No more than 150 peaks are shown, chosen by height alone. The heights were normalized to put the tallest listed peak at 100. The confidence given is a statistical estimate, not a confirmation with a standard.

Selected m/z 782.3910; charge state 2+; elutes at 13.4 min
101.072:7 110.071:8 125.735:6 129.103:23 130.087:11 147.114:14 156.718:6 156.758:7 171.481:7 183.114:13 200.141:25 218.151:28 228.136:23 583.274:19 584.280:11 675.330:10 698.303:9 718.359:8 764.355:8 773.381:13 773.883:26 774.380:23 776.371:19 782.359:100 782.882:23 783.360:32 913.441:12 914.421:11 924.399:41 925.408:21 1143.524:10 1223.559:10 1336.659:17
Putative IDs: {"QVLGNKPEN[Deamidated]YSDAK": "firm"}
PTMs: deamidation on N9 | Calculated monoisotopic mass: 1562.7577 Da | Share of listed intensity explained: 55% | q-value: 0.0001 | Neutral mass: 1562.767 Da
Annotation: a1 (101.072), y1-18 (129.103), y1-17 (130.087), y1 (147.114), a2 (200.141), y2 (218.151), b2 (228.136), y5 (583.274), y5 iso1 (584.280), y6 (698.303), y13^2+ (718.359), p-18^2+ (773.381), p-17^2+ (773.883), p-17^2+ iso1 (774.380), y8 (924.399), y8 iso1 (925.408), y11 (1223.559), y12 (1336.659)

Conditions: Source species: Saccharomyces cerevisiae. Recorded for this sample: material: mitochondria; genotype: fmp40 deletion; method: Orbitrap Exploris 480, DDA positive mode. Proteins were proteolysed with trypsin. Acquired with HCD fragmentation.